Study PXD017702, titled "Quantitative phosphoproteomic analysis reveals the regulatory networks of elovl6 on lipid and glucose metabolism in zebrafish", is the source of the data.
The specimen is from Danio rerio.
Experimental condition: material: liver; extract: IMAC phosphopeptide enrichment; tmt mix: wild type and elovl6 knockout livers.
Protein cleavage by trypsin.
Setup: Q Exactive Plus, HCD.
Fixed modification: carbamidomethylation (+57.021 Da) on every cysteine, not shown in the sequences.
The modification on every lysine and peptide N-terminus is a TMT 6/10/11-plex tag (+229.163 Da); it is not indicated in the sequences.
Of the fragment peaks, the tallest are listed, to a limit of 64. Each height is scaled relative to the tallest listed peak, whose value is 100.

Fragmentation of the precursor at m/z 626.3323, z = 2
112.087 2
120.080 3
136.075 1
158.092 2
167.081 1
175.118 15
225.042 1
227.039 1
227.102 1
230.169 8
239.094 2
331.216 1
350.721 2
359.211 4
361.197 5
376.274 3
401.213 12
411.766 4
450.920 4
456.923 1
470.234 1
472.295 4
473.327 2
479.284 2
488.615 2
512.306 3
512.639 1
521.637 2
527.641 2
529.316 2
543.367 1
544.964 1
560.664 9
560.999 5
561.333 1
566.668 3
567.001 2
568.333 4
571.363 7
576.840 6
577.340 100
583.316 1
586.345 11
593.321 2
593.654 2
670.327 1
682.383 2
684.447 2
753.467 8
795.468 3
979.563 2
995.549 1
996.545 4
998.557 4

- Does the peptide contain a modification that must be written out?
  Yep: phosphorylation on S5.

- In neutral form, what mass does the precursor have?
  1250.650 Da = 2 × (m/z − 1.00728).

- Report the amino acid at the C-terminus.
  Arginine, symbol R.

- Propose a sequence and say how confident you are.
  #1 ELVLS[Phospho]PER	0.99

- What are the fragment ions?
  immonium R-NH3 at 112.087, y1-NH3 at 158.092, y1 at 175.118, internal PE at 227.102, intact tag at 230.169, a1 at 331.216, b1 at 359.211, y3 at 401.213, y4-H3PO4 at 470.234, b2 at 472.295, a3 at 543.367, b3 at 571.363, prec-H3PO4++ at 577.340, y5-H3PO4 at 583.316, y6-H3PO4 at 682.383, b4 at 684.447, b5-H3PO4 at 753.467, y7-H3PO4 at 795.468, b7-H3PO4 at 979.563

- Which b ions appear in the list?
  b1, b2, b3 and b4.

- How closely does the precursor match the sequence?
  The m/z should be 626.3310 in theory, so the error is +2.1 ppm.